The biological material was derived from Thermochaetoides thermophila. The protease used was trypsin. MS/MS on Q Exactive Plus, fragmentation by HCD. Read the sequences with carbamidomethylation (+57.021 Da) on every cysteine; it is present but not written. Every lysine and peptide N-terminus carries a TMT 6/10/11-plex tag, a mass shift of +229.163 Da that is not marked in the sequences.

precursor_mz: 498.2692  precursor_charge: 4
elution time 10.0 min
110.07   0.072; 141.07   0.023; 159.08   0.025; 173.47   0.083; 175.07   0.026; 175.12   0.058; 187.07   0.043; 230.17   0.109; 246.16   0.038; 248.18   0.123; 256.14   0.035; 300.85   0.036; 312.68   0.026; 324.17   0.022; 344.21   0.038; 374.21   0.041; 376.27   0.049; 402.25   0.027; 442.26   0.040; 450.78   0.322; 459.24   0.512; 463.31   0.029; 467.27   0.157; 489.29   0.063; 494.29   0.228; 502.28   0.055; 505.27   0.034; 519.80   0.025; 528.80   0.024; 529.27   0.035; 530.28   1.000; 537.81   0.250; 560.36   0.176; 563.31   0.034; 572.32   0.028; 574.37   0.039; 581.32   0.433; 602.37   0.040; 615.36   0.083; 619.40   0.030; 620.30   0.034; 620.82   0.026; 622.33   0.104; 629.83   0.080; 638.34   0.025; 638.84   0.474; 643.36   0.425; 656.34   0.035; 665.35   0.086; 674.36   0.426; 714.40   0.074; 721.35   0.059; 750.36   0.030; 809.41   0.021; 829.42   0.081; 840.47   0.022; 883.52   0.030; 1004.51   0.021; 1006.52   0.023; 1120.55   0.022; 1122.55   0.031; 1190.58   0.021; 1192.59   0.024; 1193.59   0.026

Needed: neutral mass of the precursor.
Evaluating 4 × (m/z − 1.00728) gives 1989.048 Da.

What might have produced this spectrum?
{"NDAIADSSSPSRPSK": "near certain"}

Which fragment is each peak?
159.08 (int(DA-CO)), 175.07 (int(SS)), 187.07 (int(DA)), 230.17 (whole tag), 300.85 (y6 3+), 344.21 (b1), 376.27 (y1), 402.25 (y5 2+), 442.26 (y6-NH3 2+), 450.78 (y6 2+), 459.24 (b2), 463.31 (y2), 494.29 (y7 2+), 502.28 (a3), 528.80 (y8-H2O 2+), 530.28 (b3), 537.81 (y8 2+), 560.36 (y3), 572.32 (y9-H2O 2+), 581.32 (y9 2+), 615.36 (a4), 629.83 (y10-H2O 2+), 638.84 (y10 2+), 643.36 (b4), 665.35 (y11-H2O 2+), 674.36 (y11 2+), 714.40 (b5), 829.42 (b6), 883.52 (y6-NH3)